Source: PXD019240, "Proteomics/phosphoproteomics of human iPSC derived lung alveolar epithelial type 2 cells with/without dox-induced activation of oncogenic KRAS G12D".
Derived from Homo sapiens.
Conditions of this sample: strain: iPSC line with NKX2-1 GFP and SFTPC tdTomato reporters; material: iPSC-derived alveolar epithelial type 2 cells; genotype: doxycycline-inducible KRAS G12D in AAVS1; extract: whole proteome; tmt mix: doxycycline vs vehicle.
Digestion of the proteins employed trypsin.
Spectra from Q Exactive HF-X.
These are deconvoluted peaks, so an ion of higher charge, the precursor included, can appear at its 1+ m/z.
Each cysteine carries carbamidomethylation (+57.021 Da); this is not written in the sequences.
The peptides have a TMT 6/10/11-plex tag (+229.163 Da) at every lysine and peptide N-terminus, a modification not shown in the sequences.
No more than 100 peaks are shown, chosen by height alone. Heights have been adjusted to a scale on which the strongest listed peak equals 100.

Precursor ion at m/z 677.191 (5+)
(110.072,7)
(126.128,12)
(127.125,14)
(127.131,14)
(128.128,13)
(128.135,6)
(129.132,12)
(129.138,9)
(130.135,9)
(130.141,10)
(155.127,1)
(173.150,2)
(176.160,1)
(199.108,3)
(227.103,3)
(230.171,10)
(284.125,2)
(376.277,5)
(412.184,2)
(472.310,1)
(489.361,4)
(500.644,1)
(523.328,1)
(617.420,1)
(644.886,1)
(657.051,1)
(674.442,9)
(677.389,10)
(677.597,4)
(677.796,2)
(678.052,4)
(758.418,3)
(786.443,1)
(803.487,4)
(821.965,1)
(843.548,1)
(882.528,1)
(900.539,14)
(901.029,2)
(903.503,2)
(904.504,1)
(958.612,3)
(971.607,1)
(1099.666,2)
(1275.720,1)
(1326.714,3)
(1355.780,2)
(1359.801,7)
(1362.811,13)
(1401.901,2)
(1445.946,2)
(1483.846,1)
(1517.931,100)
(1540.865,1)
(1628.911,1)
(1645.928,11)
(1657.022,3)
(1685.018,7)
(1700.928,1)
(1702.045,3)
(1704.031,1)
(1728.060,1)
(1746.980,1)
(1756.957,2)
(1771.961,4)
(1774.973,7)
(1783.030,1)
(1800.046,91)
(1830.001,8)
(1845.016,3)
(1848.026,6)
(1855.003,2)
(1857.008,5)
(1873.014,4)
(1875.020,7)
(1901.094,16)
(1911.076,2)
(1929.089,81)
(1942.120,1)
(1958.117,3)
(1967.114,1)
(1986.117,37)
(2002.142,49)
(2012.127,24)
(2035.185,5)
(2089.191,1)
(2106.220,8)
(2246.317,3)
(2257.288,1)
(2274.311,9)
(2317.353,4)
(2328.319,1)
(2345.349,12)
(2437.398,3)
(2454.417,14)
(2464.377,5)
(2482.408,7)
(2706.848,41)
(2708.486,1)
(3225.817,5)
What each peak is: 110.072 (imm. H) | 126.128 (tag reporter) | 127.125 (tag reporter) | 127.131 (tag reporter) | 128.128 (tag reporter) | 128.135 (tag reporter) | 129.132 (tag reporter) | 129.138 (tag reporter) | 130.135 (tag reporter) | 130.141 (tag reporter) | 230.171 (intact tag) | 376.277 (y1) | 489.361 (y2) | 617.420 (y3) | 674.442 (y4) | 803.487 (y5) | 843.548 (b3) | 882.528 (y6-H2O) | 900.539 (y6) | 903.503 (b18+++) | 971.607 (b4) | 1099.666 (b5) | 1355.780 (b7) | 1483.846 (b8) | 1540.865 (b9) | 2035.185 (b11) | 2089.191 (b12-NH3) | 2106.220 (b12) | 2246.317 (a14) | 2257.288 (b14-NH3) | 2274.311 (b14) | 2317.353 (a15) | 2328.319 (b15-NH3) | 2345.349 (b15) | 2454.417 (a16) | 2464.377 (b16-H2O) | 2482.408 (b16) | 2708.486 (b18)
Plausible peptides:
#1 KQQQQQQQGHKAPAAHPEGQLK | 90%
Modified residues: only the fixed ones; Calculated mass: 3380.9201 Da; Intensity explained: 28%; Protein's organism: Homo sapiens; Precursor neutral mass: 3380.919 Da; Order not fixed by the main ion series: K1-Q3, H10-K11, P13-A14